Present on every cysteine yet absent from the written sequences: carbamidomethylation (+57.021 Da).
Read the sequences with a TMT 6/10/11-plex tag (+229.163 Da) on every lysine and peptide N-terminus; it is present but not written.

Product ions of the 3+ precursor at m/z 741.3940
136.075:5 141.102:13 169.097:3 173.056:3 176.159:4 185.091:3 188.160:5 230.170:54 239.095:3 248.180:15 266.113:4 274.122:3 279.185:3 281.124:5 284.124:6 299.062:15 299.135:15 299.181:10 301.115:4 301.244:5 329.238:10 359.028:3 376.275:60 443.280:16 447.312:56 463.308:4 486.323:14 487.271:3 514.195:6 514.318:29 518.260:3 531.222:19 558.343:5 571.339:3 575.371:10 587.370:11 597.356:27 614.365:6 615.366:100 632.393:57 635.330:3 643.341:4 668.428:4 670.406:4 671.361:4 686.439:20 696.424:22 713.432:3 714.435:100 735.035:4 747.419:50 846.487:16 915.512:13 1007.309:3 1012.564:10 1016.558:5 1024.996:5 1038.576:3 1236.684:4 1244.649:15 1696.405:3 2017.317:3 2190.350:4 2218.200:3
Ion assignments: y1 +K at 376.28 | y2 +A at 447.31 | y3 +Q at 575.37 | y4 +G at 632.39 | b1 +V at 329.24 | b2 +N at 443.28 | b3 +A at 514.32 | b4 +T at 615.37 | b5 +V at 714.44 | b8 +PSN at 1012.56 | y3-NH3 at 558.34 | y7-NH3 at 915.51 | b4-H2O at 597.36 | b5-H2O at 696.42 | a1 at 301.24 | a3 at 486.32 | a4 at 587.37 | a5 at 686.44 | internal PS at 185.09 | internal PSN-H2O at 281.12 | internal PSN at 299.14 | cleaved tag at 230.17
Likeliest peptide: VNATVPSNMM[Oxidation]SVNGQAK
How sure: low, 55%
Next best: VNATVPSNM[Oxidation]MSVNGQAK, low, 45%
From protein: Golgi resident protein GCP60 (ACBD3, Q9H3P7); Residues: 323-339

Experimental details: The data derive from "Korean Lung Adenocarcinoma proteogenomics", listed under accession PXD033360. Sample origin: Homo sapiens. Experimental condition: material: lung tissue; clinical group: never-smoker lung adenocarcinoma without EGFR or ALK alteration; extract: tryptic peptides, high-pH reversed-phase fraction, global proteome; fraction: 24. Digestion: trypsin. Note that the data were acquired on Q Exactive with HCD fragmentation.